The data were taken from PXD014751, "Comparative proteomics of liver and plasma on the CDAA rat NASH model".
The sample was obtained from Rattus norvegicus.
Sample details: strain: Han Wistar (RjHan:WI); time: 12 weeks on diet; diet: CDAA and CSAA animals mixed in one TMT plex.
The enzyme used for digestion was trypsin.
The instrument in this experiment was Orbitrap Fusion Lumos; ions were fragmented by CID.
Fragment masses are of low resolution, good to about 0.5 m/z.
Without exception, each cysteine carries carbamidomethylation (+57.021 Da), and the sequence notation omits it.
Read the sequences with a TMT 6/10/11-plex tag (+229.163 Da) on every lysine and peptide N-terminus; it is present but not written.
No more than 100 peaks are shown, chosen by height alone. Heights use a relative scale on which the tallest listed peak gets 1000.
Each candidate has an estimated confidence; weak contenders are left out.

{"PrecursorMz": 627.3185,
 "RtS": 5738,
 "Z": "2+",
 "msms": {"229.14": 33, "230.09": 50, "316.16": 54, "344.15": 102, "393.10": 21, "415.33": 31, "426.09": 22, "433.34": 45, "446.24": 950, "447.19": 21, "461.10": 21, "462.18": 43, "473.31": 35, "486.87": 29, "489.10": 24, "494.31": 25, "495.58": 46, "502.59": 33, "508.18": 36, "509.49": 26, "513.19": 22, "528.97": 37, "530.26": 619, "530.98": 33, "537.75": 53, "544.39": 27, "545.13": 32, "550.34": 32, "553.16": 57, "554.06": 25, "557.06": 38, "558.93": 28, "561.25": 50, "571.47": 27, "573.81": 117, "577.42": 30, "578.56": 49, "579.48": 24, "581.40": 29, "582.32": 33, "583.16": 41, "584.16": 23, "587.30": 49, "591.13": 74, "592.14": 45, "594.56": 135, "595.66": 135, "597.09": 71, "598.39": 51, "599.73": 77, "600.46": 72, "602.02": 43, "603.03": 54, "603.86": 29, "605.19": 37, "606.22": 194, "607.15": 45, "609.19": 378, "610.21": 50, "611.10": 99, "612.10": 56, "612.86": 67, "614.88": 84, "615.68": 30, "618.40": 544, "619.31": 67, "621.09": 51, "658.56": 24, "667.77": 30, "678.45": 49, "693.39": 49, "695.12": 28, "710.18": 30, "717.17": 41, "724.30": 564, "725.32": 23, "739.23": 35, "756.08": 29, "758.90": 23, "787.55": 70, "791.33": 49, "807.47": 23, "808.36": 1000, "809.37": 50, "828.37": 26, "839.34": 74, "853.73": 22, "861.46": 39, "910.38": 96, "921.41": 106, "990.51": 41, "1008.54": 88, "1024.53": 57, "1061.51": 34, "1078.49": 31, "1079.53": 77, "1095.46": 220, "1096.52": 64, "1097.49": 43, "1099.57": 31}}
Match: NADYDLSAR [0.99]
Modified residues: only the fixed ones | Formula: C50[13C]4H85N14[15N]O19 | Precursor error: -2.1 ppm | Matched intensity: 52% | Cleavages seen: 8 of 8 | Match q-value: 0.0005 | Neutral mass: 1252.622 Da | Order not fixed by the main ion series: none
Marked peaks:
808.36 → b5
446.24 → y4
530.26 → b3
724.30 → y6
618.40 → precursor-H2O++
921.41 → b6
344.15 → b1
910.38 → y8
1008.54 → b7
1079.53 → b8
839.34 → y7
561.25 → y5
809.37 → b5 isotope
693.39 → b4
791.33 → b5-NH3
990.51 → b7-H2O
1061.51 → b8-H2O
229.14 → y2-NH3
725.32 → y6 isotope
513.19 → b3-NH3
447.19 → y4 isotope